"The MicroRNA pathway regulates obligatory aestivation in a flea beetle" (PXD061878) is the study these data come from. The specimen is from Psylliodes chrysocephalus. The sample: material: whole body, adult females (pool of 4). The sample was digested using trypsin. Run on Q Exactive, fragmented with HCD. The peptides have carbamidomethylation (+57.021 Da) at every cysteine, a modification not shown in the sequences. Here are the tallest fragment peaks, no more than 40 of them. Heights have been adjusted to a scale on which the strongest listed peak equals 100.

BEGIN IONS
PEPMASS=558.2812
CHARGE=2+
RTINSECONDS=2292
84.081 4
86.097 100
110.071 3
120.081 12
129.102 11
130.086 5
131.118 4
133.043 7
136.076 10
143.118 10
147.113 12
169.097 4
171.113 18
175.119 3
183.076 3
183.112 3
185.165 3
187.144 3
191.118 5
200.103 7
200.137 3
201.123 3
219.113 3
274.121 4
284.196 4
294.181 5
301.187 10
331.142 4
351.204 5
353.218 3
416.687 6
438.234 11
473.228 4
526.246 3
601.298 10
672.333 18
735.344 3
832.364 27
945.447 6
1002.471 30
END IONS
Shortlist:
1. IGLCAYSGFK (99%)
Modifications: only the fixed ones
Elemental formula: C51H78N12O14S
Error: -0.2 ppm
Explained intensity: 83%
Assigned peaks: [(84.081, "Imm-K-NH3"), (86.097, "Imm-L/I"), (120.081, "Imm-F"), (129.102, "y1-H2O"), (130.086, "y1-NH3"), (133.043, "Imm-C(cam)"), (136.076, "Imm-Y"), (143.118, "a2"), (147.113, "y1"), (171.113, "b2"), (274.121, "int. LC"), (284.196, "b3"), (294.181, "y2"), (331.142, "int. GLC"), (351.204, "y3"), (416.687, "y7++"), (438.234, "y4"), (473.228, "y8++"), (601.298, "y5"), (672.333, "y6"), (832.364, "y7"), (945.447, "y8"), (1002.471, "y9")]